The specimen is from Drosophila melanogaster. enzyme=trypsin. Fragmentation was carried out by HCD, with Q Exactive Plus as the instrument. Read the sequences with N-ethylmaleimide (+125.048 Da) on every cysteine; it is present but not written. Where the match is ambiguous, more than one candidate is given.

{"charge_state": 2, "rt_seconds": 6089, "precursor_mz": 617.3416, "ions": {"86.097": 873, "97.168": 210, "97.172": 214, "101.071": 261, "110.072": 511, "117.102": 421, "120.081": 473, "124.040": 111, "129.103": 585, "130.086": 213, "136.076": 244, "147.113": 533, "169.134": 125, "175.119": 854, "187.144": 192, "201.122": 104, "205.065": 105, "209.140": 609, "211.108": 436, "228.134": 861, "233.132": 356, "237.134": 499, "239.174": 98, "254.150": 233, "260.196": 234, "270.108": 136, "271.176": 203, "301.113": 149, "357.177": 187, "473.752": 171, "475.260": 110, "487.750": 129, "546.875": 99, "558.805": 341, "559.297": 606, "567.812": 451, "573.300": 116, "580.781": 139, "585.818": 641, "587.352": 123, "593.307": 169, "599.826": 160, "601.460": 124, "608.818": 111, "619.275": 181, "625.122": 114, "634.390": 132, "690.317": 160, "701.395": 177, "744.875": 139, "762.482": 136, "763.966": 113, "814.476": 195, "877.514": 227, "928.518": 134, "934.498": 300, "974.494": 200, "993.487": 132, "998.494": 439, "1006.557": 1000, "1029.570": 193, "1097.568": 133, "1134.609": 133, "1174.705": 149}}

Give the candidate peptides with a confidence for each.
VQEDKLNFLK
Match confidence: 90%

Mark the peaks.
86.10: imm. L/I
101.07: imm. Q
120.08: imm. F
129.10: y1-H2O
130.09: y1-NH3
147.11: y1
211.11: b2-NH3
228.13: b2
260.20: y2
357.18: b3
487.75: b8²⁺
558.81: y9-H2O²⁺
559.30: y9-NH3²⁺
567.81: y9²⁺
634.39: y5
762.48: y6
877.51: y7
974.49: b8
1006.56: y8
1134.61: y9